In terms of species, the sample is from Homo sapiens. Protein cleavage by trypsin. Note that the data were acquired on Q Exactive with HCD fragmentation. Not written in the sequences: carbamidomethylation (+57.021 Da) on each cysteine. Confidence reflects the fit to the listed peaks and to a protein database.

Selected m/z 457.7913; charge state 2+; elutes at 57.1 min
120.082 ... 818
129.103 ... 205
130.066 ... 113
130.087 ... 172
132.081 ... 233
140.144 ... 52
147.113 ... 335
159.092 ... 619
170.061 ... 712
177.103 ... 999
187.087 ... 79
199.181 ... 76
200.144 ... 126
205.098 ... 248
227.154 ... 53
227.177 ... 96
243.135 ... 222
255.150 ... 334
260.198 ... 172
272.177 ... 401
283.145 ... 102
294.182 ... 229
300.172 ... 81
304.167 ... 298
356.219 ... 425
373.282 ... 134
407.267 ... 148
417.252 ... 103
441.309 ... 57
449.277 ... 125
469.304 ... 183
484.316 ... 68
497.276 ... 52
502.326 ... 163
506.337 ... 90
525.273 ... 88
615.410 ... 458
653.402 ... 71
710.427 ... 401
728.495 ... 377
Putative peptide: WLIELIK
Estimated probability: 0.99
Molecular formula: C46H75N9O10
Monoisotopic mass: 913.5637 Da
Mass error: +4.8 ppm
Intensity explained: 40%
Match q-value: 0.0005
Protein: Serine/threonine-protein kinase TBK1 (TBK1, Q9UHD2)
Taxon: Homo sapiens
Explained peaks:
imm(W)	159.092
y5+	615.410
internal-LIE	356.219
a2+	272.177
y6+	728.495
y1+	147.113
y1-H2O+	129.103
internal-LIEL	469.304
y2+	260.198
y1-NH3+	130.087
y4+	502.326
y3+	373.282
prec-NH3++	449.277
b2+	300.172
y4-H2O+	484.316
Likely interfering peptide: GFGFVLFK (2+), giving b2+ 205.098, y2+ 294.182, y3+ 407.267, y4+ 506.337, y5+ 653.402, y6+ 710.427